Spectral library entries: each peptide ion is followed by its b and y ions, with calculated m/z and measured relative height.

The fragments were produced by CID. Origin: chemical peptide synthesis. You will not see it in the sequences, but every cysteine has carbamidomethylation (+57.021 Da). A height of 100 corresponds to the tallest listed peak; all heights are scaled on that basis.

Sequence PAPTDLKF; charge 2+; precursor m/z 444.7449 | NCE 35
166.086	9	y1
169.097	30	b2
294.181	4	y2
312.174	1	y5 2+
360.700	35	y6 2+
362.205	11	b7 2+
367.198	4	b4
396.219	2	y7 2+
407.265	48	y3
482.225	41	b5
522.292	1	y4
595.309	15	b6
623.340	3	y5
720.393	100	y6
723.404	13	b7
791.430	3	y7

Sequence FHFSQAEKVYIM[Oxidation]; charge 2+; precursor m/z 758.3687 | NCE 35
279.137	40	y2
285.135	56	b2
359.669	6	b6 2+
399.707	6	y6 2+
424.190	10	b7 2+
432.203	42	b3
435.225	8	y7 2+
442.201	30	y3
488.238	14	b8 2+
499.255	6	y8 2+
519.235	16	b4
537.772	50	b9 2+
541.269	10	y4
542.771	6	y9 2+
616.305	16	y10 2+
619.304	52	b10 2+
647.294	36	b5
669.364	32	y5
675.846	100	b11 2+
684.834	40	y11 2+
718.331	70	b6
798.407	32	y6
847.373	60	b7
869.444	22	y7
975.468	24	b8
997.502	24	y8
1074.537	30	b9
1084.534	38	y9
1231.603	48	y10
1237.600	54	b10
1350.684	58	b11

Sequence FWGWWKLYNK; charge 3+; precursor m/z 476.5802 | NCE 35
334.155	12	b2
391.176	1	b3
424.219	2	y3
426.242	2	y6 2+
519.282	2	y7 2+
537.303	3	y4
547.793	100	y8 2+
641.314	29	b9 2+
665.398	1	y5

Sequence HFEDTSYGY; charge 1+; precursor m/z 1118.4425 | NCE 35
402.166	2	y3
414.177	6	b3
489.198	2	y4
529.204	30	b4
590.246	2	y5
630.252	18	b5
705.273	2	y6
717.284	28	b6
834.315	21	y7
880.347	100	b7
937.369	59	b8
981.384	8	y8

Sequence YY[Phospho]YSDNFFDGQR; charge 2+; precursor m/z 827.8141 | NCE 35
303.178	2	y2
360.199	34	y3
407.100	70	b2
475.226	43	y4
543.236	3	y9 2+
570.164	33	b3
622.294	72	y5
624.768	3	y10 2+
657.196	14	b4
746.282	7	y11 2+
769.363	46	y6
772.223	32	b5
883.406	39	y7
886.266	16	b6
998.433	37	y8
1033.334	30	b7
1085.465	61	y9
1180.402	16	b8
1248.528	100	y10
1295.429	22	b9
1352.451	3	b10
1480.509	10	b11
1491.558	2	y11

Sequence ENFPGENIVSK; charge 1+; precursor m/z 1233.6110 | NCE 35
446.297	4	y4
545.235	3	b5
560.340	24	y5
674.278	3	b6
689.383	3	y6
746.404	5	y7
788.321	5	b7
843.457	100	y8
901.405	20	b8
990.525	44	y9
1000.473	24	b9
1087.505	15	b10
1104.568	25	y10

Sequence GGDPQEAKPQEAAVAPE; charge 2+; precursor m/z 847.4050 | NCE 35
245.113	16	y2
316.150	17	y3
415.219	1	y4
555.793	1	y11 2+
584.231	4	b6
640.299	7	b13 2+
655.268	15	b7
689.833	22	b14 2+
725.352	55	b15 2+
732.870	14	y14 2+
773.878	6	b16 2+
783.363	11	b8
911.447	8	y9
1008.474	2	b10
1039.542	5	y10
1110.579	3	y11
1137.517	3	b11
1208.554	5	b12
1279.591	8	b13
1378.660	57	b14
1449.697	100	b15

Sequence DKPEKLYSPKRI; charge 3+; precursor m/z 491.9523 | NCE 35
244.129	2	b2
416.298	4	y3
438.769	2	y7 2+
502.816	4	y8 2+
513.351	4	y4
567.338	1	y9 2+
598.320	1	b5
600.383	3	y5
615.864	100	y10 2+
763.446	3	y6
876.530	1	y7

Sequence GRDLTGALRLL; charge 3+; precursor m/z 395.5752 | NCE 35
132.102	4	y1
245.186	6	y2
257.689	32	y4 2+
272.148	33	b5 2+
293.208	23	y5 2+
300.659	7	b6 2+
321.719	100	y6 2+
329.157	2	b3
336.177	66	b7 2+
372.242	9	y7 2+
401.287	32	y3
442.241	6	b4
470.770	17	b9 2+
514.371	83	y4
527.312	36	b10 2+
543.289	48	b5
585.408	9	y5
600.310	10	b6
642.430	28	y6
671.347	12	b7

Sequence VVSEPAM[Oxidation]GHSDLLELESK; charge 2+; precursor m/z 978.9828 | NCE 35
363.187	3	y3
415.219	3	b4
476.271	11	y4
583.309	1	b6
605.314	10	y5
687.832	3	y12 2+
718.398	6	y6
723.351	1	y13 2+
730.344	3	b7
741.351	3	b14 2+
771.877	100	y14 2+
831.482	14	y7
836.398	6	y15 2+
862.414	1	b16 2+
879.914	53	y16 2+
905.930	1	b17 2+
924.424	10	b9
929.449	7	y17 2+
1011.456	1	b10
1033.541	15	y9
1126.483	8	b11
1170.600	8	y10
1227.622	21	y11
1239.567	6	b12
1352.651	11	b13
1374.657	6	y12
1445.694	3	y13
1481.694	11	b14
1542.747	22	y14
1594.778	7	b15
1723.821	11	b16

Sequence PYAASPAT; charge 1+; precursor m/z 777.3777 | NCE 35
261.123	8	b2
288.155	12	y3
332.160	16	b3
375.187	16	y4
403.198	11	b4
446.225	3	y5
490.230	100	b5
517.262	4	y6
587.282	8	b6
658.320	29	b7
680.325	2	y7